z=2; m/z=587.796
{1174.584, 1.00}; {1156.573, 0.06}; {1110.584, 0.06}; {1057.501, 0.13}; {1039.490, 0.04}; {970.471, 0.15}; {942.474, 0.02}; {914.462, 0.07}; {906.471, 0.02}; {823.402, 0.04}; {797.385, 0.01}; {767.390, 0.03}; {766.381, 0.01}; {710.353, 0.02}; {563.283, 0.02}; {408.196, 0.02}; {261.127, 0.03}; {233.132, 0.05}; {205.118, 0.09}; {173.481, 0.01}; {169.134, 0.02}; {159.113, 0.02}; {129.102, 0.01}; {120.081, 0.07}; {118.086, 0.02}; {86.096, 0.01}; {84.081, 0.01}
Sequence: M(ox)LFKETGFSV
Confidence: 99%
Modifications: oxidation on M1; Calculated monoisotopic mass: 1173.5740 Da; Bond coverage: 6 of 9; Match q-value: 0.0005; Species: Homo sapiens; Order taken from the database: M1-L2, K4-T6
Interpreted peaks: 1174.584 precursor, 970.471 b8, 1057.501 b9, 205.118 y2, 120.081 Imm-F, 914.462 y8, 233.132 a2, 823.402 b7, 1039.490 b9-H2O, 261.127 b2, 767.390 y7, 408.196 b3, 118.086 y1, 942.474 a8, 906.471 b8-CH4SO, 84.081 Imm-K-NH3, 86.096 Imm-L/I, 766.381 b6

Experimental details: The biological source of the sample is Homo sapiens. Enzyme field: none; sample not digested. Instrument: Orbitrap Fusion.